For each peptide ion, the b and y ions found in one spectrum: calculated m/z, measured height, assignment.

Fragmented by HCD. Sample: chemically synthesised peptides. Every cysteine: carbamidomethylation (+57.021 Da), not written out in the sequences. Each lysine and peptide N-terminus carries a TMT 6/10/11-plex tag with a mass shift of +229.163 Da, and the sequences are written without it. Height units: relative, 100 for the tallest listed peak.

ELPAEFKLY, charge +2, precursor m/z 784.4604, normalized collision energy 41
359.213 100 b1
472.297 44 b2
569.350 6 b3
637.381 12 b7++
640.387 10 b4
652.423 13 y3
693.924 2 b8++
769.429 24 b5
799.492 14 y4
928.534 9 y5
999.571 6 y6
1096.624 28 y7
1209.708 5 y8

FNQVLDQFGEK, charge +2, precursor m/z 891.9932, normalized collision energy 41
376.276 52 y1
377.239 44 b1
491.282 60 b2
505.318 11 y2
562.340 40 y3
619.340 100 b3
709.408 24 y4
718.409 41 b4
831.493 15 b5
837.467 19 y5
946.520 43 b6
952.494 13 y6
1065.578 10 y7
1074.578 9 b7
1164.646 4 y8
1221.646 3 b8
1278.668 1 b9
1407.711 2 b10

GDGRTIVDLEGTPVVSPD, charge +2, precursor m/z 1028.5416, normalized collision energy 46
231.098 100 y2
287.192 6 b1
318.130 12 y3
402.219 36 b2
459.240 5 b3
578.830 9 b9++
615.341 6 b4
643.351 20 b10++
671.862 17 b11++
716.389 3 b5
722.386 4 b12++
829.473 2 b6
885.449 2 y17++
913.497 1 b16++
928.541 4 b7
1043.568 23 b8
1156.652 2 b9
1285.695 3 b10
1342.716 3 b11

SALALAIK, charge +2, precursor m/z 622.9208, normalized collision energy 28
317.202 37 b1
376.276 92 y1
388.239 56 b2
489.360 52 y2
501.323 91 b3
560.397 82 y3
572.361 94 b4
673.481 100 y4
685.445 71 b5
744.518 73 y5
756.482 74 b6
857.602 43 y6
869.566 49 b7
928.639 34 y7

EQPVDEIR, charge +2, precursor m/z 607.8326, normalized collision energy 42
175.119 75 y1
288.203 100 y2
359.213 51 b1
417.246 59 y3
487.271 81 b2
532.273 5 y4
584.324 8 b3
631.341 3 y5
683.393 11 b4
728.394 23 y6
798.419 55 b5
856.452 9 y7
927.462 25 b6

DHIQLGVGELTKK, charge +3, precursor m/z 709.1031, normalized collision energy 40
345.197 74 b1
362.203 32 b4++
376.276 100 y1
417.794 13 y3++
418.745 6 b5++
447.256 15 b6++
474.336 23 y4++
482.256 92 b2
595.340 60 b3
616.903 9 y7++
645.413 30 y8++
701.955 21 y9++
723.399 49 b4
733.534 11 y2
765.985 17 y10++
822.527 9 y11++
834.581 19 y3
836.483 23 b5
875.517 9 b12++
891.056 9 y12++
893.504 15 b6
947.665 17 y4
1133.729 49 y6
1289.819 23 y8
1402.903 11 y9

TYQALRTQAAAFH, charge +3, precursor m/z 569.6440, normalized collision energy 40
156.077 100 y1
303.145 8 y2
331.218 6 b1
374.182 1 y3
481.785 3 b6++
494.281 5 b2
532.309 1 b7++
596.338 10 b8++
622.340 7 b3
631.856 15 b9++
667.375 19 b10++
693.377 8 b4
702.893 6 b11++
806.461 3 b5

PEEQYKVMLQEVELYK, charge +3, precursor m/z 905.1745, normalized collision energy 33
376.276 92 y1
456.266 27 b2
539.339 74 y2
585.308 23 b3
617.348 44 b6++
652.423 43 y3
666.882 67 b7++
713.367 15 b4
732.402 100 b8++
781.466 64 y4
788.944 82 b9++
852.973 64 b10++
880.534 44 y5
917.495 100 b11++
967.029 42 b12++
1001.078 11 y12++
1009.577 30 y6
1031.550 60 b13++
1065.108 9 y13++
1088.092 21 b14++
1129.629 12 y14++
1137.635 25 y7
1233.688 7 b6
1381.760 11 y9